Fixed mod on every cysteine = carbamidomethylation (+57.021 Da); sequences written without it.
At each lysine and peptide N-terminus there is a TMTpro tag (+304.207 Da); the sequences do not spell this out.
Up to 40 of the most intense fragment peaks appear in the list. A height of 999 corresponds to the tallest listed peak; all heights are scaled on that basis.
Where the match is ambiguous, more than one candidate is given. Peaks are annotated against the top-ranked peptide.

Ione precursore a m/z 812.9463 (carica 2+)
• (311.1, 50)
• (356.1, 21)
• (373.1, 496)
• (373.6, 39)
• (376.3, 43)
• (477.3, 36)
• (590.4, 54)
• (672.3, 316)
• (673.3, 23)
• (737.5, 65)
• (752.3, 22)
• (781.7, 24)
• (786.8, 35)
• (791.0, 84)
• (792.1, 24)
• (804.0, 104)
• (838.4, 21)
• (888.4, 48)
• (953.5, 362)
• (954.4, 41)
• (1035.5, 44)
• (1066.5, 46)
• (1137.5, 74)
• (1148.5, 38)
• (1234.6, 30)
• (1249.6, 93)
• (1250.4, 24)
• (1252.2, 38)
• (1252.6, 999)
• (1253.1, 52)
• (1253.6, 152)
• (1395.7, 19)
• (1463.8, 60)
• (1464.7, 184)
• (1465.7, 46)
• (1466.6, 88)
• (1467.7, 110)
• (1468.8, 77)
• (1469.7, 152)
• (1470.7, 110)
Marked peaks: 373.1 is y3 | 672.3 is y6 | 888.4 is y8 | 1035.5 is y9 | 1148.5 is y10 | 1249.6 is y11 | 376.3 is b1 | 477.3 is b2 | 590.4 is b3 | 737.5 is b4 | 838.4 is b5 | 953.5 is b6 | 1066.5 is b7 | 1137.5 is b8 | 1252.6 is b9 | 356.1 is y3-NH3 | 1234.6 is b9-H2O | 804.0 is parent-H2O²⁺ | 673.3 is y6 13C | 954.4 is b6 13C | 1250.4 is y11 13C
Putative peptide: ATLFTDLADPTR (very high)
Mods: only the fixed ones; Theoretical neutral mass: 1623.8793 Da; Mass error: -0.8 ppm; Matched intensity: 69%; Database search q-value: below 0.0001; Protein match: Siderophore biosynthesis non-ribosomal peptide synthetase modules (KY5_3423, A0A291Q9R1); Organism: Streptomyces formicae; Measured neutral mass: 1623.878 Da; Stretches of unproven order: P10-R12

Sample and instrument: The sample was obtained from Streptomyces formicae. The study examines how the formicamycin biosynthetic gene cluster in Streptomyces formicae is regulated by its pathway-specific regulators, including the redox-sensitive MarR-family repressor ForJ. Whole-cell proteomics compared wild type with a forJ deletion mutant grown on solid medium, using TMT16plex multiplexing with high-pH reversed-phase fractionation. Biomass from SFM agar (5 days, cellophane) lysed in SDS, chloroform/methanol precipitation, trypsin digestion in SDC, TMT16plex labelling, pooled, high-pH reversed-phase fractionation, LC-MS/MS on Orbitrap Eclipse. Sample details: material: whole-cell biomass; medium: SFM agar; time: 5 days growth. Peptides were generated by digestion with trypsin. These are CID spectra acquired on Orbitrap Eclipse. Fragment tolerance: 0.5 m/z.